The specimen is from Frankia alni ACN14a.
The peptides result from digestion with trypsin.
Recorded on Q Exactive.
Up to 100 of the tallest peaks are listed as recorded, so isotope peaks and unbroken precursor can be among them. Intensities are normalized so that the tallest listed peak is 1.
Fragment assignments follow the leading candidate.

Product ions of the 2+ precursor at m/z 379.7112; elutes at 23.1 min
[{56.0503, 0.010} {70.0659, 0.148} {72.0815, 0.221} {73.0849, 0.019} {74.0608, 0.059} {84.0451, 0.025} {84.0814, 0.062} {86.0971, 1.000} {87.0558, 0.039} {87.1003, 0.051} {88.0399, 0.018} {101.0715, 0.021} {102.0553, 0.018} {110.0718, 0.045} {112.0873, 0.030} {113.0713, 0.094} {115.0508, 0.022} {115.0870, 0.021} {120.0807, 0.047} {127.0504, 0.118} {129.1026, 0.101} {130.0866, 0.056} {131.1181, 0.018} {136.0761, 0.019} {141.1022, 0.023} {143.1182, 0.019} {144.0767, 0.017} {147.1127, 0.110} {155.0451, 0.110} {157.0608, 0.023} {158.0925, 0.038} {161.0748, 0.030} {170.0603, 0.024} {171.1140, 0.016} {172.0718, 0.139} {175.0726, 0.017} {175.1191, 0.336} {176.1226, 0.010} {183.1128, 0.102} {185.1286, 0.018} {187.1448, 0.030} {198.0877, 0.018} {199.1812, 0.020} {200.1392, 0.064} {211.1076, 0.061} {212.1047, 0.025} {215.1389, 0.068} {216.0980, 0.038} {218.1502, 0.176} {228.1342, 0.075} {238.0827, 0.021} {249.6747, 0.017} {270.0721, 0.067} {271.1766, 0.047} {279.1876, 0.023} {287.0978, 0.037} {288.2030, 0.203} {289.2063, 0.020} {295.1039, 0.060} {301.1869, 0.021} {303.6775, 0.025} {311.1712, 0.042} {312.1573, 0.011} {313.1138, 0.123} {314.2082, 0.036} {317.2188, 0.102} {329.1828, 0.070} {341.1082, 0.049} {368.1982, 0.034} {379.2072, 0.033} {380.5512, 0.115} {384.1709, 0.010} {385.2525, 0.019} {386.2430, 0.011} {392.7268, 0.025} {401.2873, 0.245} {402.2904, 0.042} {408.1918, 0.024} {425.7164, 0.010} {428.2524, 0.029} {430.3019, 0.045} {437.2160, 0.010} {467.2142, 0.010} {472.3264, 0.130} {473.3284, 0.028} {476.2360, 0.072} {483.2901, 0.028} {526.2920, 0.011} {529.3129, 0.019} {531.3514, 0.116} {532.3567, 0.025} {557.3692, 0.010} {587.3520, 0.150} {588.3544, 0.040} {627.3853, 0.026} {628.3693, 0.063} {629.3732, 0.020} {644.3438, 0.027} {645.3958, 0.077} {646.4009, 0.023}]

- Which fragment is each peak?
  y1: 175.1191
y2: 288.2030
y3: 401.2873
y4: 472.3264
y5: 587.3520
b2: 172.0718
b3: 287.0978
y1-NH3: 158.0925
y2-NH3: 271.1766
b2-NH3: 155.0451
b3-NH3: 270.0721
b4-NH3: 341.1082
a2: 144.0767
int(AL): 185.1286
imm L/I: 86.0971
imm N: 87.0558
imm D: 88.0399
imm R-NH3: 112.0873
imm L/I iso1: 87.1003
y1 iso1: 176.1226
y2 iso1: 289.2063
y3 iso1: 402.2904
y4 iso1: 473.3284
y5 iso1: 588.3544

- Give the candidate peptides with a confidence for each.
  1. GNDALLR: 99%
Likely co-fragmented peptide: LNTLVAK [z=2] - y1 147.1127, y2 218.1502, b2 228.1342, y3 317.2188, b3 329.1828, y4 430.3019, y5 531.3514, y6 645.3958